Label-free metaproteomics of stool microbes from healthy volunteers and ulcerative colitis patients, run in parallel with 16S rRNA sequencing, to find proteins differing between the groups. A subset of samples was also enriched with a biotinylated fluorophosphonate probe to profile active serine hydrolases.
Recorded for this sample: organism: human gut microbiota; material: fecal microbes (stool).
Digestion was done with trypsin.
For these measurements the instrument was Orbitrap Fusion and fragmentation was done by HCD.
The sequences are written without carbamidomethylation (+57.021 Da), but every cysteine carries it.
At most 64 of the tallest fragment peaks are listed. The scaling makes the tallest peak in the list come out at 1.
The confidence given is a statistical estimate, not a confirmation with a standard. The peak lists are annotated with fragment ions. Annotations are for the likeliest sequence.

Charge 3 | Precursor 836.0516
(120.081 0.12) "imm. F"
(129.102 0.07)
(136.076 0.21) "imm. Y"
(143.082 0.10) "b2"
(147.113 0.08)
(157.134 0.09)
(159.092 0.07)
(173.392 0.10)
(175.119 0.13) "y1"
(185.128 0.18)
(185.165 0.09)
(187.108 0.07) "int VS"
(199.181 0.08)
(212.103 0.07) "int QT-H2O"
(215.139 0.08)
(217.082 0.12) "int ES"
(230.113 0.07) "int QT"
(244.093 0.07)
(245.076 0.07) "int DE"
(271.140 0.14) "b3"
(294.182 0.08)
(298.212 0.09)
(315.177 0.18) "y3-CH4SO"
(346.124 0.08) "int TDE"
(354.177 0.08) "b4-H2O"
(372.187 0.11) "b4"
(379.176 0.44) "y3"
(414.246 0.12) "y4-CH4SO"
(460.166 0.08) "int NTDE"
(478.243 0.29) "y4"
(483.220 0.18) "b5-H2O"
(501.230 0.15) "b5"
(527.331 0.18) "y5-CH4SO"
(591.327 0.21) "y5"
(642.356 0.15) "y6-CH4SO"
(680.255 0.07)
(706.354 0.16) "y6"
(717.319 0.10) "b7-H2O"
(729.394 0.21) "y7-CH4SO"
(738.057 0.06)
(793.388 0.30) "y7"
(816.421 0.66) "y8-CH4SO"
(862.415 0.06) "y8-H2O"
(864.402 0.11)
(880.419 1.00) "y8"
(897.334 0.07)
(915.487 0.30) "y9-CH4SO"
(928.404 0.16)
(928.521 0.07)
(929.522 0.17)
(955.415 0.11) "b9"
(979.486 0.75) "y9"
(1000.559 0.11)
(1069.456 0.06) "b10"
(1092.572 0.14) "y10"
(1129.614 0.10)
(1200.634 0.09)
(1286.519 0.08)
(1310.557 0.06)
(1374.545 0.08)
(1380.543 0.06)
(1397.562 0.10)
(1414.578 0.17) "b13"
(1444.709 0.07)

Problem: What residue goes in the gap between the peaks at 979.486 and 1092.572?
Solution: Between the peaks lies a gap of 113.086, matching leucine or isoleucine (L/I), for which the residue mass is 113.084.

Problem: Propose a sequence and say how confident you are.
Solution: AAQTESFGYNTDEIVSSDIVGM[Oxidation]R (99%)

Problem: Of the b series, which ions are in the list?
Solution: b2, b3, b4, b5, b9, b10 and b13.

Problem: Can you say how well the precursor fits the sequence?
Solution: Calculated m/z: 836.0516; error: 0.0 ppm.

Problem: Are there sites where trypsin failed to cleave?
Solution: Count: 0.

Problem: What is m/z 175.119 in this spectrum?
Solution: The peak at m/z 175.119 is y1: the last residue (R), charge 1+.